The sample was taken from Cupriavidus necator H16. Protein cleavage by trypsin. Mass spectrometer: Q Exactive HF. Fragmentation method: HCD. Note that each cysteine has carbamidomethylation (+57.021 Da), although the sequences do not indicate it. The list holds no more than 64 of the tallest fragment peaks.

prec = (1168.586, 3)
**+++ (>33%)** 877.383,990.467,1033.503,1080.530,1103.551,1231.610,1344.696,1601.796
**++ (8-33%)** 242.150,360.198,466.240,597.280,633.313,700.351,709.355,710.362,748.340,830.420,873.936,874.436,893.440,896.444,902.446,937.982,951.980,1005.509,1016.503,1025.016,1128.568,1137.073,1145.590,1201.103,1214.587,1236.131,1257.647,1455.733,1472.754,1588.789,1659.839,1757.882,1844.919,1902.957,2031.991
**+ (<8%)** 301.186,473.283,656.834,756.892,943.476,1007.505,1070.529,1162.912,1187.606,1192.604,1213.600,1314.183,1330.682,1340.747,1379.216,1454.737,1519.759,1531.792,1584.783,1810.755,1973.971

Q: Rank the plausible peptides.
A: SAGIHMLWHPSLSLESGVEQLQILEDCLQGR
Posterior probability: 99%

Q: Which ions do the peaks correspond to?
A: 990.467 (y8); 1231.610 (y10); 1103.551 (y9); 877.383 (y7); 1080.530 (b20^2+); 1033.503 (b9); 1344.696 (y11); 1601.796 (y13); 748.340 (y6); 1201.103 (b22^2+); 1016.503 (b19^2+); 1137.073 (b21^2+); 633.313 (y5); 1472.754 (y12); 951.980 (b18^2+); 902.446 (b17^2+); 1214.587 (y10-NH3); 830.420 (b15^2+); 896.444 (b8); 710.362 (b7); 893.440 (b17-H2O^2+); 1257.647 (b23^2+); 360.198 (y3); 1844.919 (y16); 597.280 (b6); 466.240 (b5); 874.436 (b16^2+ isotope); 1659.839 (b15); 1902.957 (b18); 1757.882 (y15); 873.936 (b16^2+); 1005.509 (a9); 1455.733 (y12-NH3); 700.351 (b13-H2O^2+); 242.150 (internal QL); 1128.568 (b21-NH3^2+); 709.355 (b13^2+); 1236.131 (y22^2+); 2031.991 (b19); 1213.600 (y10-H2O); 1330.682 (b12); 756.892 (b14-H2O^2+); 1162.912 (prec-NH3^3+); 1973.971 (y17); 1454.737 (y12-H2O); 656.834 (b12-H2O^2+); 1314.183 (b24^2+); 473.283 (y4); 1007.505 (b19-H2O^2+); 1187.606 (y21^2+); 1519.759 (y26^2+)

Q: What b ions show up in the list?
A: b5, b6, b7, b8, b9, b12, b13, b15, b16, b17, b18, b19, b20, b21, b22, b23 and b24.

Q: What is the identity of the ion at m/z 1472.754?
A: m/z 1472.754, ion y12, the last 12 residues (QLQILEDCLQGR), charge 1+.

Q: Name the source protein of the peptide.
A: hydrogenase (acceptor) (hoxB, Q79IP7), residues 48 to 78; number of other genes with the same peptide: 1.

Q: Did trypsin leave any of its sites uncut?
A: Count: 0.